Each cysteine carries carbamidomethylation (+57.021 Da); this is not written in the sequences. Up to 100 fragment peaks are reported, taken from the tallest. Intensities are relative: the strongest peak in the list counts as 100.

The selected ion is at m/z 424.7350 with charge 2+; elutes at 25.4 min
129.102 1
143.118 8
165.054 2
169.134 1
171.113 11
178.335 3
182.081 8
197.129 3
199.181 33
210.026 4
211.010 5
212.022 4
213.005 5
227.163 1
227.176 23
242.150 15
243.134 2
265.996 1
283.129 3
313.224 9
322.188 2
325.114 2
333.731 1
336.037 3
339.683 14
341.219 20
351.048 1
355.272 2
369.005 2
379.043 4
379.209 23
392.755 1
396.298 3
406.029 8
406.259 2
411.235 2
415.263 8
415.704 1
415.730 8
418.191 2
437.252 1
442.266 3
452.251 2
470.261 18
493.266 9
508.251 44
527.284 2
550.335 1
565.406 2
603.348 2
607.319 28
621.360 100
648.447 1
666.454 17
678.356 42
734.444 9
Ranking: {"LINEGFR": "moderate"}
Observed mass: 847.455 Da
Labelled peaks: 508.251 -> y4 | 199.181 -> a2 | 227.176 -> b2 | 379.209 -> y3 | 341.219 -> b3 | 470.261 -> b4 | 313.224 -> a3 | 415.730 -> prec-18^2+ | 442.266 -> a4 | 452.251 -> b4-18 | 322.188 -> y2 | 527.284 -> b5

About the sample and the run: The material is from Staphylococcus aureus. Recorded for this sample: strain: USA300 JE2; material: cells; medium: tryptic soy agar with 100 mM MgCl2; time: 24 h growth; extract: streptavidin enrichment of probe-labelled proteins. The proteins had been digested by trypsin. Instrument: LTQ Orbitrap, CID.